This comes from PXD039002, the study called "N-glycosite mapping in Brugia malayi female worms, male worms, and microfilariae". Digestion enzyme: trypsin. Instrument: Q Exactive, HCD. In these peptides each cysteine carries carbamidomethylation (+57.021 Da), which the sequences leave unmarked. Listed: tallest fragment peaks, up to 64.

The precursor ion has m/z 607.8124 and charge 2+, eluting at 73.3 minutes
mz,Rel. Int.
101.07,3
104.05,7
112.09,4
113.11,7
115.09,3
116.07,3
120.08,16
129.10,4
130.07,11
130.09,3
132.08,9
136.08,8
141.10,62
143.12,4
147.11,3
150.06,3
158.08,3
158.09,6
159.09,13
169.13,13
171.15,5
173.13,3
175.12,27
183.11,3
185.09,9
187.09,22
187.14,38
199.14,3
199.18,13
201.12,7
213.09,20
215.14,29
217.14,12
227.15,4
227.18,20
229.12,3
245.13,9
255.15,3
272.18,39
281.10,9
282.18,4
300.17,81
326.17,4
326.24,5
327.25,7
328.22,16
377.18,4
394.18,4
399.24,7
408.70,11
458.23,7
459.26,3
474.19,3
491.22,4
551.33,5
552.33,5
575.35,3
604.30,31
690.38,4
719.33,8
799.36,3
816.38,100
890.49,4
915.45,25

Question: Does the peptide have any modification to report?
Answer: None to report.

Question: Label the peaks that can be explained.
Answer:
- 175.12: y_1 +R
- 377.18: y_3 +SD
- 491.22: y_4 +N
- 604.30: y_5 +I
- 719.33: y_6 +D
- 816.38: y_7 +P
- 408.70: y_7^2
- 915.45: y_8 +V
- 458.23: y_8^2
- 300.17: b_2 +LW
- 399.24: b_3 +V
- 158.09: y_1-17
- 474.19: y_4-17
- 799.36: y_7-17
- 272.18: a_2
- 185.09: internal PD-28
- 201.12: internal DI-28
- 213.09: internal PD
- 229.12: internal DI
- 112.09: imm(R-17)
- 159.09: imm(W)

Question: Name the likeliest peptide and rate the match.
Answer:
  LWVPDINSDR | 0.99
Probably mixed in: EPVSLDSLSIR (2+), giving b_3 326.17, y_5 575.35, y_6 690.38, y_8 890.49